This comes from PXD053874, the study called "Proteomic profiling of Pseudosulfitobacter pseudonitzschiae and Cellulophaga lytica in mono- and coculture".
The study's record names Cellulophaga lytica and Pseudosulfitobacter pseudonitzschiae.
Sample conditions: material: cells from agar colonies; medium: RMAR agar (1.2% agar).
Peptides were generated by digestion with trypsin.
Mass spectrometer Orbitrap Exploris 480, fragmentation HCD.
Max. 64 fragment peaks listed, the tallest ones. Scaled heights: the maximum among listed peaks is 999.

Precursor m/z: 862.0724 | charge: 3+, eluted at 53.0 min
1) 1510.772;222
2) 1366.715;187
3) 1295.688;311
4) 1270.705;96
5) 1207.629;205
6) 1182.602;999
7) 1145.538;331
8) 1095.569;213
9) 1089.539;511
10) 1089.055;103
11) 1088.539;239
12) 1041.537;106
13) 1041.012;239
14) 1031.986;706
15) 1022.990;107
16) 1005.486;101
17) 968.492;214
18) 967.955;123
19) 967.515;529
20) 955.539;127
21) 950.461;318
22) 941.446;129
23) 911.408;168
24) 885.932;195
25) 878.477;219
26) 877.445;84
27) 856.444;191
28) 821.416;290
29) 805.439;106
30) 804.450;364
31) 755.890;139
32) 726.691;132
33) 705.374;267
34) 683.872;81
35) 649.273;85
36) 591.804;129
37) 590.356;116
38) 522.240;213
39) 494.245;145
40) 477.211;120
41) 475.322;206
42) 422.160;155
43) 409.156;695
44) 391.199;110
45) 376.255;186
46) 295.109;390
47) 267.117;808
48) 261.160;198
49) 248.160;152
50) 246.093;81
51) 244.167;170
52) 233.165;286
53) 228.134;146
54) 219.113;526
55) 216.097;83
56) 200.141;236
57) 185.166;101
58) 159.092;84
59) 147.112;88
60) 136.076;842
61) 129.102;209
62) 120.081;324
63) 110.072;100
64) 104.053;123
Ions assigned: immonium M (104.053), y1-H2O (129.102), immonium Y (136.076), y1 (147.112), NL-CO internal (200.141), SQ internal (216.097), NL internal (228.134), y2 (248.160), a2 (267.117), b2 (295.109), y3 (376.255), NLY internal (391.199), b3 (409.156), y4 (475.322), a4 (494.245), b4 (522.240), y5 (590.356), y10++ (591.804), y12++ (683.872), y6 (705.374), y14++ (755.890), y7 (804.450), y15++ (821.416), y16++ (885.932), y17-H2O++ (941.446), y17++ (950.461), y8 (967.515), y18-H2O++ (1022.990), y18++ (1031.986), y19++ (1088.539), y9 (1095.569), y20++ (1145.538), y10 (1182.602), y11 (1295.688), y12 (1366.715), y14 (1510.772)
Sequence: YMNLYEEMGSAISQYVDDVKTK
Posterior probability: 0.99
Elemental formula: C113H174N26O39S2
Intensity explained: 68%
Cleavages seen: 19 of 21
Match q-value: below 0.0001
Protein match: 3-methyl-2-oxobutanoate hydroxymethyltransferase (panB, F0RAC9)